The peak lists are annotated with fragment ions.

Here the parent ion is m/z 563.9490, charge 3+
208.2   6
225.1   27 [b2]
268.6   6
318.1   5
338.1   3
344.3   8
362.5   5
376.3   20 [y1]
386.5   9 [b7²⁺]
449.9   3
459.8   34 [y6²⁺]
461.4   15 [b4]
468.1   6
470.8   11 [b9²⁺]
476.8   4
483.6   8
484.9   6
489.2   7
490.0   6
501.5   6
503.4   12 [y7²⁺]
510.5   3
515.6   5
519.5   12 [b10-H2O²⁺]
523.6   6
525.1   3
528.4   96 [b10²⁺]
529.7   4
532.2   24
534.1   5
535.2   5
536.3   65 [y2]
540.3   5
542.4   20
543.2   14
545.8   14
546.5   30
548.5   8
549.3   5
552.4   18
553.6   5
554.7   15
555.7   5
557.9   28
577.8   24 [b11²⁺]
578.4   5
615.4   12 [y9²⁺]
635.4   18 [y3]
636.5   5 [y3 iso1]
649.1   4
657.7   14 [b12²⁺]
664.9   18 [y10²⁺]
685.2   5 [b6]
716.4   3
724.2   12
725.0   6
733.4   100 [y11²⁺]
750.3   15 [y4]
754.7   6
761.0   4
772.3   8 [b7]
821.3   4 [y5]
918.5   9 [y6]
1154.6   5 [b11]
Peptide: SHHVSHSPADVC(+57.02)K(+229.16) (confidence 99%)
Chemical formula: C68[13C]4H113N22[15N]O22S | Calculated monoisotopic mass: 1688.8256 Da | Mass error: -0.2 ppm | Bond coverage: 10 of 12 | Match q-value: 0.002 | Protein match: ethanolamine-phosphate cytidylyltransferase (PAPYR_1898, A0ABQ8URJ4) | Protein positions: 148-160 | Measured neutral mass: 1688.825 Da | Residues the ladder does not order: S1-H2, S5-H6

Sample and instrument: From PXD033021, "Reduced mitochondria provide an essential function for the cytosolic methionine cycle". The specimen is from Paratrimastix pyriformis. Recorded for this sample: material: cells; tmt channels: differential centrifugation subcellular fractions (LOPIT). Proteolytic enzyme: trypsin. Mass spectrometer: Orbitrap Fusion. Fragmentation method: CID. Expect fragment mass errors of up to 0.5 m/z.